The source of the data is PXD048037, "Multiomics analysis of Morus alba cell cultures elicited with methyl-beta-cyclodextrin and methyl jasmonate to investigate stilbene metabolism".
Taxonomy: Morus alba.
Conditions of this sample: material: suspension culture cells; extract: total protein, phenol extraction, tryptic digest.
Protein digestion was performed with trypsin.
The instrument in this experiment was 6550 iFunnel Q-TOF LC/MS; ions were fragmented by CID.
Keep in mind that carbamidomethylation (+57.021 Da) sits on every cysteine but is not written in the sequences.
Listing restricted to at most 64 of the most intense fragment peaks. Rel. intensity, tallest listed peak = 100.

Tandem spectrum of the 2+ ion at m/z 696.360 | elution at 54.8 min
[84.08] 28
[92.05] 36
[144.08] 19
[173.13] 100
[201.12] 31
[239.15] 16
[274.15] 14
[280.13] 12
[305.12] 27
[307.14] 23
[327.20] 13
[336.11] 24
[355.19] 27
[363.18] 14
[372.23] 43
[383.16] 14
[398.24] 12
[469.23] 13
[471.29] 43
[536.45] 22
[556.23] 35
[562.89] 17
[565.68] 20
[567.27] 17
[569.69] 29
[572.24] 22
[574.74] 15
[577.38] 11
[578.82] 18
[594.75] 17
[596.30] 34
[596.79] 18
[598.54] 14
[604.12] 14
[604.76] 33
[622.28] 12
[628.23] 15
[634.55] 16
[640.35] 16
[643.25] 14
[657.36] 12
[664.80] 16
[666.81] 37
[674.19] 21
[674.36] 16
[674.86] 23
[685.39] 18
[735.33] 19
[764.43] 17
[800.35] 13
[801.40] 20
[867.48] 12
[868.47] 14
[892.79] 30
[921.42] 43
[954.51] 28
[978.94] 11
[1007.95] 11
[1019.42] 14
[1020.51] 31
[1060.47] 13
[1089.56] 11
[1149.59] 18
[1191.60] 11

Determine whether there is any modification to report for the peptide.
Yes. Mods: carbamylation on K3.

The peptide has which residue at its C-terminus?
It is lysine (K).

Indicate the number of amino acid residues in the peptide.
11 residues long.

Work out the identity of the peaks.
a2	173.13
y7	921.42
b3	372.23
b4	471.29
y9(2+)	596.30
y8	1020.51
b2	201.12
b8-NH3	954.51
K-NH3 immonium	84.08
b3-NH3	355.19
y2	307.14
y6	735.33
b5-NH3	640.35
b7-NH3	867.48
b5	657.36
y9	1191.60

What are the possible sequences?
TVK(carb)VWNLSNCK [fairly confident]

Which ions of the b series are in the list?
b2, b3, b4 and b5.

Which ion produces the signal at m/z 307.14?
m/z 307.14: y2, the last 2 residues (CK), charge 1+.

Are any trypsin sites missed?
None present.

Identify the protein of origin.
Guanine nucleotide-binding protein subunit beta-like protein (L484_017402, W9R532, Morus notabilis), residues 177 to 187; number of other genes with the same peptide: 1.